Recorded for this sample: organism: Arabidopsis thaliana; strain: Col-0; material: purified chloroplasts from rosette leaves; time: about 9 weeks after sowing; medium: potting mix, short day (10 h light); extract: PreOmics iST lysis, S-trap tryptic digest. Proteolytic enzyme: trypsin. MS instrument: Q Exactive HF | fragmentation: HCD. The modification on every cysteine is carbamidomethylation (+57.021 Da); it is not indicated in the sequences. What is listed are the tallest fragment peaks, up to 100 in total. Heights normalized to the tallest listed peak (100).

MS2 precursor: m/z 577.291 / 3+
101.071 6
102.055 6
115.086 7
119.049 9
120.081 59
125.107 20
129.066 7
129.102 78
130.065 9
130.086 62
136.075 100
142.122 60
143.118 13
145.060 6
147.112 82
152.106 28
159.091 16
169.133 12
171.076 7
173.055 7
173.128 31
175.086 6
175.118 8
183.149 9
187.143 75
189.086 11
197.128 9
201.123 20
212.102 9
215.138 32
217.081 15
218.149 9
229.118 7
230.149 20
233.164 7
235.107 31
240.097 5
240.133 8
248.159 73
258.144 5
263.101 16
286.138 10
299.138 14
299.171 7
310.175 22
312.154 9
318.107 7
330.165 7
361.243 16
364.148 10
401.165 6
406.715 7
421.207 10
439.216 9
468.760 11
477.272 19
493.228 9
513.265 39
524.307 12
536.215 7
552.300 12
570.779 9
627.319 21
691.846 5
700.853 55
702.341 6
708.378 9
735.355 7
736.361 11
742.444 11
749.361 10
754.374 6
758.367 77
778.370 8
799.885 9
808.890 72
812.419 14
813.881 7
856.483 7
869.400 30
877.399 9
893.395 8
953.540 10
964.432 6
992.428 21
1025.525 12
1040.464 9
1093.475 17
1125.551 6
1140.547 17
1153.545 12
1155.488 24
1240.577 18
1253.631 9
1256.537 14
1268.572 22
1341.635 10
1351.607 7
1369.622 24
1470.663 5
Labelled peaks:
m/z 102.055: immonium E
m/z 120.081: immonium F
m/z 129.102: y1-H2O
m/z 130.086: y1-NH3
m/z 136.075: immonium Y
m/z 147.112: y1
m/z 187.143: a2
m/z 189.086: int TD-CO
m/z 197.128: b2-H2O
m/z 201.123: int LD-CO
m/z 215.138: b2
m/z 217.081: int TD
m/z 229.118: int LD
m/z 230.149: y2-H2O
m/z 235.107: int DF-CO
m/z 248.159: y2
m/z 263.101: int DF
m/z 312.154: b3-H2O
m/z 330.165: b3
m/z 361.243: y3
m/z 364.148: int TDF
m/z 493.228: int SEYL
m/z 513.265: y8 2+
m/z 524.307: y4
m/z 570.779: y9 2+
m/z 627.319: y10 2+
m/z 691.846: y11-H2O 2+
m/z 700.853: y11 2+
m/z 749.361: y12-H2O 2+
m/z 758.367: y12 2+
m/z 799.885: y13-H2O 2+
m/z 808.890: y13 2+
m/z 1025.525: y8
m/z 1140.547: y9
m/z 1253.631: y10
m/z 1341.635: a11
m/z 1351.607: b11-H2O
m/z 1369.622: b11
Candidates, best first:
#1 LTDFLDERSEYLTK: 99%
Elemental formula: C77H120N18O27
Share of listed intensity explained: 61%
Bonds covered: 10 of 13
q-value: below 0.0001
Order taken from the database: E7-E10